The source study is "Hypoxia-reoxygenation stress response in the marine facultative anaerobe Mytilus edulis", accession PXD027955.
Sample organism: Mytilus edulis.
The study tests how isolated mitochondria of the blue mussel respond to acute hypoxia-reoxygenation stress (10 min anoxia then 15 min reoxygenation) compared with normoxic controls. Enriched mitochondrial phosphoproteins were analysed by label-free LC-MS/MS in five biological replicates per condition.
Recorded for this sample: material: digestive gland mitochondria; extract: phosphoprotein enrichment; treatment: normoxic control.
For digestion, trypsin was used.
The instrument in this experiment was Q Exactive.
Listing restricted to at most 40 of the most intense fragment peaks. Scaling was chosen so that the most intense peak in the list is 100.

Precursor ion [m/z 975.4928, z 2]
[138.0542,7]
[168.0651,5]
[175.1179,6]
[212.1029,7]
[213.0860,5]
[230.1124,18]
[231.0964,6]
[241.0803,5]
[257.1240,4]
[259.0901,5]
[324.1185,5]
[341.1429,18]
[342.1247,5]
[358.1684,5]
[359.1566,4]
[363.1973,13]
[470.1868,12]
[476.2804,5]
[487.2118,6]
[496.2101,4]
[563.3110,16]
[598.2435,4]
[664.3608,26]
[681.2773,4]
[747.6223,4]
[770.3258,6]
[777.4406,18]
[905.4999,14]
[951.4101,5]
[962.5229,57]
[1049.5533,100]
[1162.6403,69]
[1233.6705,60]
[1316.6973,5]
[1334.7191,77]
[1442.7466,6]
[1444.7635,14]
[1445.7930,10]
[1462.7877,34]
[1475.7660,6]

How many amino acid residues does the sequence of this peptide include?
Residues: 18.

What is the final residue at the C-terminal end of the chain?
Arginine [R].

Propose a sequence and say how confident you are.
EETQQTALSGQITSLSTR, 99%

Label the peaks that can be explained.
| m/z | ion |
|---|---|
| 175.1179 | y1 |
| 212.1029 | TQ-H2O internal |
| 230.1124 | TQ internal |
| 231.0964 | a2 |
| 241.0803 | b2-H2O |
| 257.1240 | QQ internal |
| 259.0901 | b2 |
| 341.1429 | ETQ-H2O internal |
| 342.1247 | b3-H2O |
| 358.1684 | TQQ internal |
| 359.1566 | ETQ internal |
| 363.1973 | y3 |
| 470.1868 | b4-H2O |
| 476.2804 | y4 |
| 487.2118 | ETQQ internal |
| 563.3110 | y5 |
| 598.2435 | b5-H2O |
| 664.3608 | y6 |
| 770.3258 | b7-H2O |
| 777.4406 | y7 |
| 905.4999 | y8 |
| 962.5229 | y9 |
| 1049.5533 | y10 |
| 1162.6403 | y11 |
| 1233.6705 | y12 |
| 1316.6973 | y13-H2O |
| 1334.7191 | y13 |
| 1444.7635 | y14-H2O |
| 1462.7877 | y14 |

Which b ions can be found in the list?
b2.